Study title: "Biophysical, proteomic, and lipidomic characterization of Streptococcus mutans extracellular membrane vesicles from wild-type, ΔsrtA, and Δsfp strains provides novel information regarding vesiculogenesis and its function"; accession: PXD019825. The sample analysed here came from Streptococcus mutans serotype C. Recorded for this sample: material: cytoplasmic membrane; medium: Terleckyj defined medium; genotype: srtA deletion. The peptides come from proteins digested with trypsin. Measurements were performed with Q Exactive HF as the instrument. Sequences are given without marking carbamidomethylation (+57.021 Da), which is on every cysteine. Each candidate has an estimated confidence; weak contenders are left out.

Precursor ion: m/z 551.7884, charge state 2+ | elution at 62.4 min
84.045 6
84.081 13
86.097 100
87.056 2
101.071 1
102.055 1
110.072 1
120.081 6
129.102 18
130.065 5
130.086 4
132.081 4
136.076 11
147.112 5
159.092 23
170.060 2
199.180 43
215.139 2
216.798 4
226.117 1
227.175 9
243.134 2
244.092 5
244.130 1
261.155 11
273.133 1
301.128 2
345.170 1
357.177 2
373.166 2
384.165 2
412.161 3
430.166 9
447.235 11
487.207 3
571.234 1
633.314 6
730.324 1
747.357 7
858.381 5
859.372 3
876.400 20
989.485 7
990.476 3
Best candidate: IIENWWNK - 99%
Modified residues: none
Intensity explained: 86%
Species: Streptococcus mutans
Order taken from the database: none
Identified fragments: imm. E-H2O (84.045); imm. K-NH3 (84.081); imm. L/I (86.097); imm. N (87.056); imm. E (102.055); y1-H2O (129.102); y1-NH3 (130.086); y1 (147.112); imm. W (159.092); a2 (199.180); internal IE-CO (215.139); b2 (227.175); internal IE (243.134); internal EN (244.092); y2-NH3 (244.130); y2 (261.155); internal NW-CO (273.133); internal NW (301.128); internal WW-CO (345.170); internal IEN (357.177); internal WW (373.166); y3 (447.235); internal NWW (487.207); y4 (633.314); y5-NH3 (730.324); y5 (747.357); y6-H2O (858.381); y6-NH3 (859.372); y6 (876.400); y7 (989.485)